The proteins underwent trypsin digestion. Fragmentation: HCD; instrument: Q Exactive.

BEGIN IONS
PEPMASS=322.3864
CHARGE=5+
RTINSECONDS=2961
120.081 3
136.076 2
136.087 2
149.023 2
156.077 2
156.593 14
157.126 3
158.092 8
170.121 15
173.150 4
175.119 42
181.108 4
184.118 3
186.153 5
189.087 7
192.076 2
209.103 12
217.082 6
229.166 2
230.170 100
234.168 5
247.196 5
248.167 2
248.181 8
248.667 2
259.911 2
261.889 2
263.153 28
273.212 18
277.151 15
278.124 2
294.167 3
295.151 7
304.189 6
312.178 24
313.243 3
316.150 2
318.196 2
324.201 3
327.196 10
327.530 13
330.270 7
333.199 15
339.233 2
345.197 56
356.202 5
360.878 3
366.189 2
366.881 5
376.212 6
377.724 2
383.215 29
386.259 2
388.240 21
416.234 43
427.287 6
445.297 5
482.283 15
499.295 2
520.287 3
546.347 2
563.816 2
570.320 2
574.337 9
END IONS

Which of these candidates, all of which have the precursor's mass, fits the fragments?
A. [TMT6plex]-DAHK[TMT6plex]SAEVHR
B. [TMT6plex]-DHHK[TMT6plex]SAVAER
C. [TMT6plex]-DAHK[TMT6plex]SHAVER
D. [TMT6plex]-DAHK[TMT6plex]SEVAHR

Final answer: D, [TMT6plex]-DAHK[TMT6plex]SEVAHR.

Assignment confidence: 99%
Assigned peaks:
230.170: intact tag
345.197: b1
416.234: b2
175.119: y1
383.215: y3
312.178: y2
388.240: a2
482.283: y4
333.199: b5^3
277.151: b3^2
156.593: y2^2
209.103: internal-AH
574.337: internal-K[TMT6plex]SE
158.092: y1-NH3
189.087: internal-SE-CO
295.151: y2-NH3
217.082: internal-SE
427.287: internal-K[TMT6plex]S-H2O
304.189: b4^3
376.212: b6^3
445.297: internal-K[TMT6plex]S
181.108: internal-AH-CO
294.167: y2-H2O
316.150: internal-SEV
563.816: b6^2
499.295: b5^2
366.189: y3-NH3